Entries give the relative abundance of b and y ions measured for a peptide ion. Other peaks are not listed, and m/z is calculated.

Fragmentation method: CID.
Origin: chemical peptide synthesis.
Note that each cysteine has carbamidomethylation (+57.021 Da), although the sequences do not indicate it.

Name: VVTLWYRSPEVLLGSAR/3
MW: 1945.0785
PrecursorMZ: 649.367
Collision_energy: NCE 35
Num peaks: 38
195.6084 1 y4(2+)
199.1441 5 b2
246.1561 4 y2
252.1505 1 y5(2+)
300.1918 6 b3
308.6925 6 y6(2+)
333.1881 8 y3
358.2267 3 y7(2+)
390.2096 100 y4
413.2758 9 b4
471.2744 12 y9(2+)
503.2794 53 b8(2+)
503.2936 53 y5
514.7904 19 y10(2+)
592.8409 33 y11(2+)
599.3552 22 b5
616.3271 33 b10(2+)
616.3777 33 y6
665.8613 17 b11(2+)
674.3726 46 y12(2+)
715.4461 9 y7
722.4034 68 b12(2+)
762.4185 7 b6
767.4122 78 y13(2+)
778.9454 98 b13(2+)
823.9543 12 y14(2+)
844.4887 10 y8
850.9722 67 b15(2+)
874.4781 100 y15(2+)
886.4907 9 b16(2+)
918.5196 17 b7
941.5414 6 y9
1005.5516 5 b8
1028.5735 3 y10
1102.6044 1 b9
1184.6746 1 y11
1231.6470 2 b10
1330.7155 2 b11

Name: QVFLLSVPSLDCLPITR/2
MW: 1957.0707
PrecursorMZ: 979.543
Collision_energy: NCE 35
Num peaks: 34
276.1666 1 y2
375.2027 1 b3
389.2507 1 y3
486.3035 5 y4
488.2867 1 b4
494.2682 1 y8(2+)
586.3106 1 y10(2+)
599.3875 1 y5
601.3708 3 b5
635.8448 1 y11(2+)
679.3608 1 y12(2+)
688.4028 2 b6
735.9029 1 y13(2+)
759.4182 3 y6
787.4713 7 b7
874.4451 5 y7
884.5240 1 b8
915.5133 1 y16(2+)
987.5292 1 y8
1074.5612 2 y9
1084.6401 1 b10
1171.6140 100 y10
1199.6670 1 b11
1270.6824 7 y11
1357.7144 11 y12
1359.6978 1 b12
1470.7985 3 y13
1472.7817 2 b13
1569.8345 1 b14
1583.8826 1 y14
1682.9186 1 b15
1730.9509 1 y15
1783.9663 1 b16
1830.0194 1 y16

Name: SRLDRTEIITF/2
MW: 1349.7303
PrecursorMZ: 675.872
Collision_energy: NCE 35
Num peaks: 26
244.1404 7 b2
267.1339 18 y2
314.6799 7 b5(2+)
357.2245 3 b3
365.2037 6 b6(2+)
380.2180 2 y3
429.7250 95 b7(2+)
440.2504 1 y7(2+)
472.2514 100 b4
486.2671 51 b8(2+)
493.3021 4 y4
542.8091 67 b9(2+)
554.3058 1 y9(2+)
593.3329 39 b10(2+)
628.3525 8 b5
632.3564 4 y10(2+)
723.3923 1 y6
729.4002 2 b6
858.4428 3 b7
879.4935 70 y7
971.5269 4 b8
994.5204 6 y8
1084.6110 2 b9
1107.6045 19 y9
1185.6586 1 b10
1263.7056 1 y10

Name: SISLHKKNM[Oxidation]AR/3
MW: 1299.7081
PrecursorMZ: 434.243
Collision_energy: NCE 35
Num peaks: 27
175.1190 2 y1
197.0994 1 y3(2+)
201.1234 9 b2
246.1561 1 y2
254.1208 1 y4(2+)
269.6528 1 b5(2+)
288.1554 2 b3
318.1683 2 y5(2+)
382.2158 5 y6(2+)
393.1915 2 y3
397.7478 4 b7(2+)
401.2395 2 b4
450.7452 13 y7(2+)
454.7693 1 b8(2+)
507.2344 12 y4
507.2873 12 y8(2+)
528.2869 1 b9(2+)
538.2984 2 b5
550.8033 100 y9(2+)
563.8055 2 b10(2+)
607.3453 2 y10(2+)
635.3293 2 y5
666.3933 1 b6
763.4243 1 y6
794.4883 1 b7
900.4832 1 y7
908.5312 1 b8

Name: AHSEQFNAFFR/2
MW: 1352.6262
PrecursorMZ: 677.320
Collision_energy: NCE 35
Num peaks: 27
209.1033 20 b2
277.1219 1 b5(2+)
296.1353 5 b3
322.1874 4 y2
327.6715 1 y5(2+)
350.6561 1 b6(2+)
401.2057 1 y6(2+)
425.1779 4 b4
443.1961 1 b8(2+)
465.2350 1 y7(2+)
469.2558 8 y3
516.7303 1 b9(2+)
540.2929 7 y4
553.2365 7 b5
573.2723 1 y9(2+)
590.2645 1 b10(2+)
641.8018 27 y10(2+)
654.3358 14 y5
700.3049 6 b6
801.4042 20 y6
814.3478 5 b7
885.3849 6 b8
929.4628 19 y7
1032.4534 5 b9
1058.5054 36 y8
1145.5375 100 y9
1179.5217 4 b10